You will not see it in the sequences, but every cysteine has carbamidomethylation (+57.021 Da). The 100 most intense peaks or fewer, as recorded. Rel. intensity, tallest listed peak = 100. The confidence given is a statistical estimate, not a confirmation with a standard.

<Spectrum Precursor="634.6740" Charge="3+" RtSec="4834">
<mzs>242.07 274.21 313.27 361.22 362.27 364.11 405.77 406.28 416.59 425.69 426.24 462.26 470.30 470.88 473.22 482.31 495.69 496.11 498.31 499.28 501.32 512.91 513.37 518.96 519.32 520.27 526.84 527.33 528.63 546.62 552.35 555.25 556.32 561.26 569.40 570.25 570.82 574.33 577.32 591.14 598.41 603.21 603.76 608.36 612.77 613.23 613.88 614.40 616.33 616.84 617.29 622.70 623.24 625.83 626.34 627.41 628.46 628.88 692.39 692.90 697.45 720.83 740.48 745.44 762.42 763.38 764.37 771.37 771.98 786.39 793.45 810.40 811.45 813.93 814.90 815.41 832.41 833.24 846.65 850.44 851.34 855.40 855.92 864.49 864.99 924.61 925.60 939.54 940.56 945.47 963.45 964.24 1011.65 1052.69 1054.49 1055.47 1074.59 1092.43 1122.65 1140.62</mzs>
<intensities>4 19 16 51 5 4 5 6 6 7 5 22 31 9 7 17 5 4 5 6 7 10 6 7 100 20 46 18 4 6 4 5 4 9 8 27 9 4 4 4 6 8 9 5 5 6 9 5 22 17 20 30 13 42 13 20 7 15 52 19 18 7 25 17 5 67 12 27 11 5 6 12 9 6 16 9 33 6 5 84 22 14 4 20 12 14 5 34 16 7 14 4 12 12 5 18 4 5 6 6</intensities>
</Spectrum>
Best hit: ALKPSTVLELSEDGTSVR
Assignment confidence: confident
Could also be: none
PTMs: none
Error: -5.5 ppm
Intensity explained: 62%
Bonds covered: 12 of 17
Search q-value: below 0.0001
Protein's organism: Prymnesium parvum
Neutral mass: 1901.000 Da
Annotation: 274.21 (y2), 313.27 (b3), 361.22 (y3), 362.27 (y3 isotope), 405.77 (b8^2+), 425.69 (y8^2+), 462.26 (y4), 470.30 (b9^2+), 482.31 (y9^2+), 501.32 (y5-H2O), 519.32 (y5), 520.27 (y5 isotope), 526.84 (b10^2+), 570.82 (b11^2+), 598.41 (b6), 603.21 (y11^2+), 616.33 (y6-H2O), 625.83 (b12-H2O^2+), 628.88 (parent-H2O^3+), 692.39 (b13^2+), 697.45 (b7), 763.38 (y7), 764.37 (y7 isotope), 771.37 (b15^2+), 810.40 (b8), 814.90 (b16^2+), 832.41 (y8-H2O), 833.24 (y8-H2O isotope), 850.44 (y8), 851.34 (y8 isotope), 864.49 (b17^2+), 939.54 (b9), 940.56 (b9 isotope), 945.47 (y9-H2O), 963.45 (y9), 1052.69 (b10), 1122.65 (b11-NH3)

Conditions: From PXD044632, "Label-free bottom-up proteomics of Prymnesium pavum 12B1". The biological material was derived from Prymnesium parvum. Recorded for this sample: strain: 12B1; material: lyophilized cell pellet; extract: tryptic peptides (urea/SDS lysate). The digestion used trypsin. Which instrument and fragmentation? Orbitrap Fusion and CID. Fragment m/z values are accurate only to about 0.5.